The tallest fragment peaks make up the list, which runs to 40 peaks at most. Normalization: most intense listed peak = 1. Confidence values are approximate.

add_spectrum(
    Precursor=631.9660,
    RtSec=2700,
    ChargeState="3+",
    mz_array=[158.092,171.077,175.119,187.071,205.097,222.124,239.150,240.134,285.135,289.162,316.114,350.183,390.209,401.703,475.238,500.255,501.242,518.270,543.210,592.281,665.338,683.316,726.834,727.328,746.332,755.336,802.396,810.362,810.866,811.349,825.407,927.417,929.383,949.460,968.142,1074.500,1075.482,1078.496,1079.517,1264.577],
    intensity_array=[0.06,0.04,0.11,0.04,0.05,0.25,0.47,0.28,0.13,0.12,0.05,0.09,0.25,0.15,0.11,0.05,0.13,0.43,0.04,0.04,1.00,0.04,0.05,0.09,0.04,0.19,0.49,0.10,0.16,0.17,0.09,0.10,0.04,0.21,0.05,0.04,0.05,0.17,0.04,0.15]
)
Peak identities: y6 (665.338); y7 (802.396); b2-18 (239.150); y5 (518.270); b2-17 (240.134); y4 (390.209); y8 (949.460); y14(2+) (755.336); y9 (1078.496); y15-17(2+) (810.866); y11 (1264.577); y7(2+) (401.703); y5-17 (501.242); int FH (285.135); y3 (289.162); y1 (175.119); y8(2+) (475.238); y15-18(2+) (810.362); b9-18 (927.417); y1-17 (158.092); int GEE (316.114); y5-18 (500.255); y13(2+) (726.834); b10-17 (1075.482); y14-18(2+) (746.332); y12(2+) (683.316); b10-18 (1074.500); int GE (187.071)
Best match: QKQGSTGEEFHFQTGGR (prob. 99%)
Monoisotopic mass: 1892.8765 Da
Share of listed intensity explained: 84%
From protein: Fibroblast growth factor-binding protein 2 (FGFBP2, Q9BYJ0)
Residues the ladder does not order: Q1-Q3, G7-E8

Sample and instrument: The sample was taken from Homo sapiens. Sample conditions: material: cartilage; clinical group: osteoarthritis. For digestion, trypsin was used. Recorded with HCD fragmentation (instrument: Q Exactive).